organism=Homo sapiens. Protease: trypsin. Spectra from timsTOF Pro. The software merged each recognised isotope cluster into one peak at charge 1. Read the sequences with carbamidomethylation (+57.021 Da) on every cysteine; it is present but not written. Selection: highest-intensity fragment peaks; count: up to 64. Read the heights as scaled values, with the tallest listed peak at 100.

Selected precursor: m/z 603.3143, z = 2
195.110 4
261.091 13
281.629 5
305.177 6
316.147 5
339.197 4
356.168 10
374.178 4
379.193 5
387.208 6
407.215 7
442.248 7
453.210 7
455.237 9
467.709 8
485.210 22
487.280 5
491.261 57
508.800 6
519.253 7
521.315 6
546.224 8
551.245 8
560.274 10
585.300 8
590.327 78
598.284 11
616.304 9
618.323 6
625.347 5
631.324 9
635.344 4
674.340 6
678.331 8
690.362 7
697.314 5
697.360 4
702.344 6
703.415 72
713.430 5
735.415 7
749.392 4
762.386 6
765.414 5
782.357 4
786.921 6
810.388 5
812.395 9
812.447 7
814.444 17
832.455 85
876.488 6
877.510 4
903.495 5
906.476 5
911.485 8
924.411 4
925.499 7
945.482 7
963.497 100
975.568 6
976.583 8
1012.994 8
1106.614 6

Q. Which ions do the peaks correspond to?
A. y3 305.18, y4 491.26, y5 590.33, y6 703.42, y7 832.46, y8 963.50, b3 374.18, b5 616.30, y7-H2O 814.44, y8-H2O 945.48, b3-H2O 356.17, b4-H2O 485.21, b5-H2O 598.28, b6-H2O 697.36, int ME 261.09

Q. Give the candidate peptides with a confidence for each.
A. ELMELVWGTK, 0.99

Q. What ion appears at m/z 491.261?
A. For m/z 491.261, the assignment is y4: the last 4 residues (WGTK), charge 1+.